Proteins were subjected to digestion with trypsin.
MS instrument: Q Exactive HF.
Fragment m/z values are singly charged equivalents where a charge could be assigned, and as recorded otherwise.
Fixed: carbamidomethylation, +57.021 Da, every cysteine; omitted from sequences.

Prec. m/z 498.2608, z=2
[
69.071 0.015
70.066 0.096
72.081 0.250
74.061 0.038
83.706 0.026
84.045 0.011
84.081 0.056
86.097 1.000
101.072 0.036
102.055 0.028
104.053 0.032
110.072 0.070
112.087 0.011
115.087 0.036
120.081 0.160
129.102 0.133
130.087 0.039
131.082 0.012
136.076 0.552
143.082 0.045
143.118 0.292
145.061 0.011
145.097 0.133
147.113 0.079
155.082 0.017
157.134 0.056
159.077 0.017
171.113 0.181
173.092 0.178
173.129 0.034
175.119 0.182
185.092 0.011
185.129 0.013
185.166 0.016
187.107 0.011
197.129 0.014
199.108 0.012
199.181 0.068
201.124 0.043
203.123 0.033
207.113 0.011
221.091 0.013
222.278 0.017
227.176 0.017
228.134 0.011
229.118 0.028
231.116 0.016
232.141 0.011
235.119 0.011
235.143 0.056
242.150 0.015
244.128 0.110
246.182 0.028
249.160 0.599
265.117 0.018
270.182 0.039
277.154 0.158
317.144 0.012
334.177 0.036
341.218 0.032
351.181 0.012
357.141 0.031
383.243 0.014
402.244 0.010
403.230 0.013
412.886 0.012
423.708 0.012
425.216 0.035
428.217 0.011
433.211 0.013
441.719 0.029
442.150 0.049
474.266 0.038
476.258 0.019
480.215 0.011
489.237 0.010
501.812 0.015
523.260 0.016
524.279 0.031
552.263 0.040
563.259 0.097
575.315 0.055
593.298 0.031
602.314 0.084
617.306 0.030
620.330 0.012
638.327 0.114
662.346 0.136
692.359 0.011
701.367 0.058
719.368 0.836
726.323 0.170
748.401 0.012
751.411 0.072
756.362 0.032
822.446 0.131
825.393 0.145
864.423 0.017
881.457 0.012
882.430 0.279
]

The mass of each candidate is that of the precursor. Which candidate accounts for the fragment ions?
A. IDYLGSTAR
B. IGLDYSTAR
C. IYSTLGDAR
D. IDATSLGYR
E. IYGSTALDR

Answer: E

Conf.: very strong, 99%
Matched peaks: 74.061 (Imm-T), 86.097 (Imm-L/I), 112.087 (Imm-R-NH3), 136.076 (Imm-Y), 145.061 (internal-GS), 145.097 (internal-TA-CO), 155.082 (internal-TA-H2O), 157.134 (internal-AL-CO), 173.092 (internal-TA), 175.119 (y(1)+), 185.129 (internal-AL), 201.124 (internal-LD-CO), 221.091 (internal-YG), 229.118 (internal-LD), 249.160 (a(2)+), 277.154 (b(2)+), 317.144 (internal-GSTA), 334.177 (b(3)+), 351.181 (y(7)-H2O++), 403.230 (y(3)+), 441.719 (y(8)++), 474.266 (y(4)+), 575.315 (y(5)+), 593.298 (b(6)+), 662.346 (y(6)+), 719.368 (y(7)+), 864.423 (y(8)-H2O+), 882.430 (y(8)+)